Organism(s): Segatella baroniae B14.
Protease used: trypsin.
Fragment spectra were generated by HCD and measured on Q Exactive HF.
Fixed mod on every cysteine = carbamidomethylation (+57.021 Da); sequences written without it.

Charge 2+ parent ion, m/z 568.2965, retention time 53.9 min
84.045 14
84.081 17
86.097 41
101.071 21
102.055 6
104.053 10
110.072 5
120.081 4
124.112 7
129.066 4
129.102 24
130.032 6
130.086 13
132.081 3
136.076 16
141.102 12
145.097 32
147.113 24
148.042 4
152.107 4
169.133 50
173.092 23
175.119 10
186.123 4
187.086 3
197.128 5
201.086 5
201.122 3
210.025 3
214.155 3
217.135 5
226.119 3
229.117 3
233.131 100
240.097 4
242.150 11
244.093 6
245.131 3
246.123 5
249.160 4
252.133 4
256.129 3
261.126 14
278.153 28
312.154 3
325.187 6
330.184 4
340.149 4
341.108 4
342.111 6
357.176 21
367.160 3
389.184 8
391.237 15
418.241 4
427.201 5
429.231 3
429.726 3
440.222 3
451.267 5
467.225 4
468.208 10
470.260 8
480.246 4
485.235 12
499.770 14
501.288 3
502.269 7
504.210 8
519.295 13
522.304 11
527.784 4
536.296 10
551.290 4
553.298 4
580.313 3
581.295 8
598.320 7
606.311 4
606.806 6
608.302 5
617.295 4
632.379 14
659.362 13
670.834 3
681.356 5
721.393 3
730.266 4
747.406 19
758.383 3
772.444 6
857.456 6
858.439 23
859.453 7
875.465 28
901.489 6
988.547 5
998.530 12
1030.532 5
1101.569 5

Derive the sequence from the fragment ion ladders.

The neutral mass calculated from the precursor m/z 568.2965 and charge 2+ is 1134.578 Da.

Starting from water plus a proton (19.018), the y series reads from the C-terminus:
y1 147.113: +128.095 = K
y2 278.153: +131.040 = M
y3 391.237: +113.084 = L/I
y4 519.295: +128.058 = Q
y5 632.379: +113.084 = L/I
y6 747.406: +115.027 = D
y7 875.465: +128.059 = Q
y8 988.547: +113.082 = L/I
What is left from the last y ion to MH+: 147.04 = M(+15.99)

b series, N-terminal end first, starting from the mass of a proton (1.007):
b2 261.126: +260.119 = maybe L/I + M(+15.99), or P + Y; order not shown
b3 389.184: +128.058 = Q
b4 504.210: +115.026 = D
b5 617.295: +113.085 = L/I
b7 858.439: +241.144 = maybe L/I + Q; order not shown
What is left from the last b ion to MH+ less water: 259.14 = maybe K + M; order not shown

Record: peptide M(+15.99)IQDIQIMK, matched; mass 1134.578 Da, calculated. The steps do not tell L from I, so the letters chosen there are not shown by the ladders.

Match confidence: 0.99
Explained peaks: 84.045 -> Imm-Q-NH3, 84.081 -> Imm-K-NH3, 86.097 -> Imm-L/I, 101.071 -> Imm-Q, 104.053 -> Imm-M, 129.102 -> y1-H2O, 130.086 -> y1-NH3, 147.113 -> y1, 197.128 -> b2-CH4SO, 233.131 -> a2, 261.126 -> b2, 278.153 -> y2, 325.187 -> b3-CH4SO, 357.176 -> int(IQD), 389.184 -> b3, 391.237 -> y3, 429.231 -> y7-H2O 2+, 429.726 -> y7-NH3 2+, 470.260 -> int(IQDI), 485.235 -> int(QDIQ), 501.288 -> y4-H2O, 502.269 -> y4-NH3, 504.210 -> b4, 519.295 -> y4, 536.296 -> p-CH4SO 2+, 553.298 -> b5-CH4SO, 617.295 -> b5, 632.379 -> y5, 681.356 -> b6-CH4SO, 747.406 -> y6, 857.456 -> y7-H2O, 858.439 -> b7, 875.465 -> y7, 988.547 -> y8